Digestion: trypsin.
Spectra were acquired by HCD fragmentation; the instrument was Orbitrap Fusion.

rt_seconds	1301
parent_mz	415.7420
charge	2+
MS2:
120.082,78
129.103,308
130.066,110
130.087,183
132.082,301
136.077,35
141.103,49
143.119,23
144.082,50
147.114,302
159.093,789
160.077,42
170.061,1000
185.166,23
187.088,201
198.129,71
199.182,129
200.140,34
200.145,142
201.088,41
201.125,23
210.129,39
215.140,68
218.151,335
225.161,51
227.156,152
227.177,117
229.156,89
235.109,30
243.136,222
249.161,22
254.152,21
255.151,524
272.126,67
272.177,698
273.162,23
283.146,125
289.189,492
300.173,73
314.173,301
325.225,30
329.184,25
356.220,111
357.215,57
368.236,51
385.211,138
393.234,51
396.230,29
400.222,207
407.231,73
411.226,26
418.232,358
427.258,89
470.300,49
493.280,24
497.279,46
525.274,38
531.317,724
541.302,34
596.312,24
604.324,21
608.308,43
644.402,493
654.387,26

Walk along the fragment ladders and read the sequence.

Given a precursor m/z of 415.7420 and a charge of 2+, the neutral mass equals 829.469 Da.

y series, C-terminal end first, starting from the mass of water plus a proton (19.018):
y1 147.114: +128.096 = K
y2 218.151: +71.037 = A
y3 289.189: +71.038 = A
y4 418.232: +129.043 = E
y5 531.317: +113.085 = L/I
y6 644.402: +113.085 = L/I
Gap between the last y ion and the whole peptide (MH+): 186.07 = W

This spectrum was matched to WIIEAAK, which has a computed mass of 829.470 Da. The steps do not tell L from I, so the letters chosen there are not shown by the ladders.

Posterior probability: 99%
Peak identities:
ion	m/z
y1-H2O	129.103
y1-NH3	130.087
y1	147.114
imm. W	159.093
int(II-CO)	199.182
y2-H2O	200.140
int(EA)	201.088
y2-NH3	201.125
int(IE-CO)	215.140
y2	218.151
int(II)	227.177
int(IE)	243.136
int(EAA)	272.126
a2	272.177
y3	289.189
b2	300.173
int(IEA)	314.173
int(IIE)	356.220
int(IEAA)	385.211
y4-H2O	400.222
precursor-NH3^2	407.231
y4	418.232
int(IIEA)	427.258
y5	531.317
y6	644.402